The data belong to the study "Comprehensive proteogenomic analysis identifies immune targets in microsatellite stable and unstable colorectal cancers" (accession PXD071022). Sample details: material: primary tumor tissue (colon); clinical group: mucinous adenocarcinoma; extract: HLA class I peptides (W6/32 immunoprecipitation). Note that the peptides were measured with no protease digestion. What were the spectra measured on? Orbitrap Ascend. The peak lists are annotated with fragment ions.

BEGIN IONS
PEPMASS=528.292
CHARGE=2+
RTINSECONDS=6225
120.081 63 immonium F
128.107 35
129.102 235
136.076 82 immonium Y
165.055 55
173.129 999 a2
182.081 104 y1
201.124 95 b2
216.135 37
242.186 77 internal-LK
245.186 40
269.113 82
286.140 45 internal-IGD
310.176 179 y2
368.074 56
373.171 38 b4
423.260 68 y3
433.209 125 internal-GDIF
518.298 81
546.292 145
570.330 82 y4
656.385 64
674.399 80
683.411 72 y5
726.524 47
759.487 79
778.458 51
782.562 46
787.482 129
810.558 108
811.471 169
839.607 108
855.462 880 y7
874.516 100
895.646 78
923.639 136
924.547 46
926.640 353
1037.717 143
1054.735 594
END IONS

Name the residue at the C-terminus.
Tyrosine (Y).

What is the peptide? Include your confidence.
#1 SIGDIFLKY: firm, 99%
Probably mixed in: KSLVRLLLL, 2+, precursor 527.87. Ions: 216.135 [b2], 245.186 [y2], 726.524 [y6], 810.558 [b7], 839.607 [y7], 923.639 [b8], 926.640 [y8]